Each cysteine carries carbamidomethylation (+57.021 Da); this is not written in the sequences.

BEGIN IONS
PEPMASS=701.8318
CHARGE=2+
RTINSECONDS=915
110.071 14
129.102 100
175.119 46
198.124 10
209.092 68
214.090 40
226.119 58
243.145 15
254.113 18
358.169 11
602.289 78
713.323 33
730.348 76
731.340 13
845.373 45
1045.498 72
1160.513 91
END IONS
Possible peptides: {"NKDSLDQPSQDR": "very strong"}
PTMs: none | Mass error: +0.4 ppm | Cleavages seen: 6 of 11 | From protein: Uncharacterized protein (DPMN_083582, A0A9D3YCQ3) | Location: 174-185 | Observed mass: 1401.649 Da | Order not shown by the fragments: N1-K2, S4-L5, P8-D11
Annotated peaks:
m/z 175.119: y1
m/z 226.119: b2-NH3
m/z 243.145: b2
m/z 358.169: b3
m/z 602.289: y5
m/z 713.323: y6-NH3
m/z 730.348: y6
m/z 845.373: y7
m/z 1045.498: y9
m/z 1160.513: y10

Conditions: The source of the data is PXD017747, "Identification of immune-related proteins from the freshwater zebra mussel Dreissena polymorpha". Source species: Dreissena polymorpha. Protein cleavage by trypsin. Source instrument: Q Exactive HF.